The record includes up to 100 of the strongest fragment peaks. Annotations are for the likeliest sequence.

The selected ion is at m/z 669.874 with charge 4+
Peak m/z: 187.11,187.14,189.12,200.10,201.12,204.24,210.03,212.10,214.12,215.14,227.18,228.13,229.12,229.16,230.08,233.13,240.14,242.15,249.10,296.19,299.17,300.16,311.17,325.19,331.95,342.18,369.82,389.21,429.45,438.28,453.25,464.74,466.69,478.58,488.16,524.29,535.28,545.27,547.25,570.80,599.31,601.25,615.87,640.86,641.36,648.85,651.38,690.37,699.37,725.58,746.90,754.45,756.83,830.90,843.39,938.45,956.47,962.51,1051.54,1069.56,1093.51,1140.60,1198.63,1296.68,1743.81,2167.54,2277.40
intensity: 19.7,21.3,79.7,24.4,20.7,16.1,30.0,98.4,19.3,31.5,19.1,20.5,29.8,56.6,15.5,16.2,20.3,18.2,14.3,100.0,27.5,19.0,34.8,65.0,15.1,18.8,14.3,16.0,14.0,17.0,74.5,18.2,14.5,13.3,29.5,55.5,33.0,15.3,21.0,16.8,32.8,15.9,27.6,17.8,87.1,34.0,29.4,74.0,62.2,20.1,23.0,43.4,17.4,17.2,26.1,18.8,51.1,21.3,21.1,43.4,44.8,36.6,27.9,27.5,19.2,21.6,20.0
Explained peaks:
189.12: y2 +AV
641.36: y6
754.45: y7 +L
230.08: b2 +ND
488.16: b4 +EE
601.25: b5 +L
843.39: b7 +NK
956.47: b8 +L
1069.56: b9 +L
535.28: b9(2+)
1140.60: b10 +A
570.80: b10(2+)
599.31: b11(2+) +G
1296.68: b12 +V
648.85: b12(2+)
699.37: b13(2+) +T
299.17: y3-H2O
300.16: y3-NH3
1051.54: b9-H2O
690.37: b13-H2O(2+)
746.90: b14-H2O(2+)
214.12: int. GGV
228.13: int. AGV
242.15: int. LAG
325.19: int. LPN
342.18: int. QGGV
438.28: int. LPNI
453.25: int. PNIQ
524.29: int. PNIQA
Suggested sequence: NDEELNKLLAGVTIAQGGVLPNIQAV
ID confidence: 99%
Other contenders: none
Mods: none
Elemental formula: C117H198N32O39
Monoisotopic mass: 2675.4494 Da
Matched intensity: 52%
Residues the ladder does not order: N1-D2, N6-K7, I14-V19, P21-Q24, A25-V26

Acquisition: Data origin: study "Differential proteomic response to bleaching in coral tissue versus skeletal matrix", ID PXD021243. Recorded for this sample: organism: Montipora capitata; material: skeletal matrix; treatment: non-bleached. Digestion protease: trypsin. The measurements used Q Exactive as the mass spectrometer and HCD for fragmentation.